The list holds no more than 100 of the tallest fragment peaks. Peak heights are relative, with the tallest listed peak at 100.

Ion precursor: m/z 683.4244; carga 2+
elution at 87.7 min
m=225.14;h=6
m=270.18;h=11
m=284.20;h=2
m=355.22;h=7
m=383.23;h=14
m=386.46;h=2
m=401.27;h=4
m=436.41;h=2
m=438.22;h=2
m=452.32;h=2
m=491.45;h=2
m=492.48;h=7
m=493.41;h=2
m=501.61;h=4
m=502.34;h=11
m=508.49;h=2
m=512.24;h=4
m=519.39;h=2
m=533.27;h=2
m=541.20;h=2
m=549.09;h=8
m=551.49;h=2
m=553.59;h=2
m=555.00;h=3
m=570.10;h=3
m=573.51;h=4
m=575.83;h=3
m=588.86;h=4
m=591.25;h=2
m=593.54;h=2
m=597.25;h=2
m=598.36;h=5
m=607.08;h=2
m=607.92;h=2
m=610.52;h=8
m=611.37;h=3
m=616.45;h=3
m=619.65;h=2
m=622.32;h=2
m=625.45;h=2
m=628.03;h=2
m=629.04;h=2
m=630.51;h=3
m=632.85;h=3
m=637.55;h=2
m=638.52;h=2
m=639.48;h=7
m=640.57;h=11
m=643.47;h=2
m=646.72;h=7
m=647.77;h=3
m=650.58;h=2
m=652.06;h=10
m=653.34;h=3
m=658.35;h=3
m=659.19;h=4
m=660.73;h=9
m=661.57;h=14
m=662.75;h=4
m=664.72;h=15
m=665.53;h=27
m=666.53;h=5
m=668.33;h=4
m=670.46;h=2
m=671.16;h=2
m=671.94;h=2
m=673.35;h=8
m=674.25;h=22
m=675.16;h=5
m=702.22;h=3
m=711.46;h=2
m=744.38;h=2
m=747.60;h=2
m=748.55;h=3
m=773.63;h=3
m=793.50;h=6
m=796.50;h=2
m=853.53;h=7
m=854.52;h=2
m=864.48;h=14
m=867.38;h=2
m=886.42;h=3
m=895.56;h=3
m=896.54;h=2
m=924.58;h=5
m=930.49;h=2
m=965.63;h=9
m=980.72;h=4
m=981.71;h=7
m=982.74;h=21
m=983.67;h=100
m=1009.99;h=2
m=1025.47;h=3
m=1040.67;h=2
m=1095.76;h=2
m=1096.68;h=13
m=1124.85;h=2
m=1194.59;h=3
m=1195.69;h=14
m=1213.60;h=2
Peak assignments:
  401.27 y3 +TFK(+6.02)
  502.34 y4 +T
  983.67 y9
  1096.68 y10 +L
  270.18 b3 +AVV
  383.23 b4 +L
  793.50 b8
  864.48 b9 +A
  965.63 b10 +T
  668.33 y6-H2O
  355.22 a4
  1195.69 y11 or b12-H2O
  674.25 precursor-H2O 2+
Rank 1: AVVLPISLATTFK(+6.02) (prob. 0.99)
Modifications: a heavy SILAC label on K13 | Elemental formula: C59[13C]6H110N14O17 | Theoretical neutral mass: 1364.8375 Da | Error: -2.4 ppm | Matched intensity: 39% | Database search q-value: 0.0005 | From protein: Cystathionine gamma-lyase (Cth, Q8VCN5) | Location: 35-47 | Order taken from the database: A1-V3, P5-L8, T11-K13

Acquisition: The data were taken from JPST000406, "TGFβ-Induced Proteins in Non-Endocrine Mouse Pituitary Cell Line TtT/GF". Organism: Mus musculus. Sample details: strain: TtT/GF; material: cultured cells; silac mix: vehicle (light) and TGFβ (heavy); fraction: fraction 23. The proteins were cleaved with trypsin. Spectra from LTQ Orbitrap. Fragment masses are of low resolution, good to about 0.5 m/z.